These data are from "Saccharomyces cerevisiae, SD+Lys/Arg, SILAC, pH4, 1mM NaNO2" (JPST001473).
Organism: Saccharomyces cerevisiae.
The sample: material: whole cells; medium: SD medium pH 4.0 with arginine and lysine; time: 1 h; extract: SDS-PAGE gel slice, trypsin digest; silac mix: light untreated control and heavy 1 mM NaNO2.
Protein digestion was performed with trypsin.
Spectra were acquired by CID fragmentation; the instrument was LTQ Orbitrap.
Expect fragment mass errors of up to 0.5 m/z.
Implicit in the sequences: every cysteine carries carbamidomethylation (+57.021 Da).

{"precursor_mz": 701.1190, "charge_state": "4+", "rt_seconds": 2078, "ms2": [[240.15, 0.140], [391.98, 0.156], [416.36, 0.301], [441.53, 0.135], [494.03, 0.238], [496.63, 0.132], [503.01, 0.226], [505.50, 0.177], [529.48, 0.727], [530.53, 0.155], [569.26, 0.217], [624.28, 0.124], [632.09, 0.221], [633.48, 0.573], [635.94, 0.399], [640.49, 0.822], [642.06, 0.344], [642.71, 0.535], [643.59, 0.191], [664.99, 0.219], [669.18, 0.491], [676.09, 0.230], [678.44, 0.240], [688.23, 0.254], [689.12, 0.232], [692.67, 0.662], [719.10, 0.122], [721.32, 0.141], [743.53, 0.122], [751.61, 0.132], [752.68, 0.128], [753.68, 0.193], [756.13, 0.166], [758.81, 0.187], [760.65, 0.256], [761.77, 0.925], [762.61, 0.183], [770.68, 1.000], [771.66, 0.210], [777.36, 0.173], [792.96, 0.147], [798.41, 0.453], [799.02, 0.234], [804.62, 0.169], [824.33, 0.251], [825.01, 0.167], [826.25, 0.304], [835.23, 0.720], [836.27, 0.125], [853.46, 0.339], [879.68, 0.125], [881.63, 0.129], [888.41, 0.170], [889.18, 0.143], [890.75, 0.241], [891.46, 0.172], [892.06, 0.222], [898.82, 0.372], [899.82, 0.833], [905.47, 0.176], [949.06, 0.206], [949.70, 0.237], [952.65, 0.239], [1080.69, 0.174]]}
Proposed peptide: [Acetyl]-SDFQKEKVEEQEQQQQQIIKIR, 90% / SDFQK[Acetyl]EKVEEQEQQQQQIIKIR, 10%
Elemental formula: C120H197N35O42
Monoisotopic mass: 2800.4355 Da
Precursor error: +4.1 ppm
Explained intensity: 54%
Residues whose order the peaks leave open: S1-D2, F3-K5, Q11-E12, K20-R22
Identified fragments, taking the likeliest candidate: 770.68 -> y6, 761.77 -> y18+++ or y12-H2O++, 899.82 -> y14++, 529.48 -> y4, 835.23 -> y13++, 633.48 -> y15+++, 642.71 -> y5, 898.82 -> y7, 642.06 -> y10++, 853.46 -> y20+++, 416.36 -> y3, 760.65 -> b12++, 952.65 -> b15++, 676.09 -> y16+++, 503.01 -> b8++, 632.09 -> b10++, 771.66 -> y6 M+1, 949.06 -> y15++, 753.68 -> y6-NH3, 643.59 -> y5 M+1, 905.47 -> b7, 1080.69 -> b17++, 777.36 -> b6, 888.41 -> b14++ or b7-NH3, 530.53 -> y4 M+1, 751.61 -> b12-H2O++, 881.63 -> y7-NH3, 879.68 -> b14-H2O++, 719.10 -> y17+++